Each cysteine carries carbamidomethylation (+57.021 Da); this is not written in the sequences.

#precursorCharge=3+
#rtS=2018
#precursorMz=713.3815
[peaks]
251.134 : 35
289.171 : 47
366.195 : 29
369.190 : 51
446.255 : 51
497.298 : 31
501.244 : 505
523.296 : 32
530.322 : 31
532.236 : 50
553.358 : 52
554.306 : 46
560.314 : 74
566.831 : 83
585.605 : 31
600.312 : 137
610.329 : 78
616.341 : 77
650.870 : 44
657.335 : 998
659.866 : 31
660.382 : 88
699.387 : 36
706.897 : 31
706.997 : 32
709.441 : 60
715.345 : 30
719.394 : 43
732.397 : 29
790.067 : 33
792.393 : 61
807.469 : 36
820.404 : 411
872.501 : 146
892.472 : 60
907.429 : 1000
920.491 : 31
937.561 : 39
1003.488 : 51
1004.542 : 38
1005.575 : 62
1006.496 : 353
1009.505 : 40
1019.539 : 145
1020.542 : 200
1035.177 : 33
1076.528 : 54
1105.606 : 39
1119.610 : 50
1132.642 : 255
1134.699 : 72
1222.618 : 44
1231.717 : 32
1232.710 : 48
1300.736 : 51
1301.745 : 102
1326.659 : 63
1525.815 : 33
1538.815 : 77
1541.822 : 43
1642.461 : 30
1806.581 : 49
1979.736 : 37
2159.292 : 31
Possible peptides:
  VLKPN[+0.9840]GVYFIVSYGVPDNR [moderate, 80%]
Measured neutral mass: 2137.123 Da
Peak annotations:
y4 501.244
y5 600.312
y6 657.335
y7 820.404
y8 907.429
y9 1006.496
y12(2+) 715.345
b8 872.501
b9 1019.539
b10 1132.642
b10(2+) 566.831
b11 1231.717
b12(2+) 659.866
b14 1538.815
b12-18 1300.736
b12-18(2+) 650.870
b13-18(2+) 732.397
internal VYFI 523.296
b11 13C 1232.710

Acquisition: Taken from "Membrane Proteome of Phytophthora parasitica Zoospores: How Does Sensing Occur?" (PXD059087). Organism: Phytophthora nicotianae. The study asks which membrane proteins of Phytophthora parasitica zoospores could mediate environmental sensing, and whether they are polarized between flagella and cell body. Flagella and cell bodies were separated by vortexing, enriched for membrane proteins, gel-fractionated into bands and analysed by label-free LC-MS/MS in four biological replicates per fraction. Sample conditions: material: zoospore flagella membrane fraction; time: zoospore stage; medium: V8 liquid medium, then 2% water agar for 7 days, zoospores released in water; extract: membrane-enriched (Mem-PER), SDS-PAGE gel band in-gel tryptic digest. Peptides were produced with trypsin as the protease. The mass spectrometer used for acquisition was timsTOF Pro.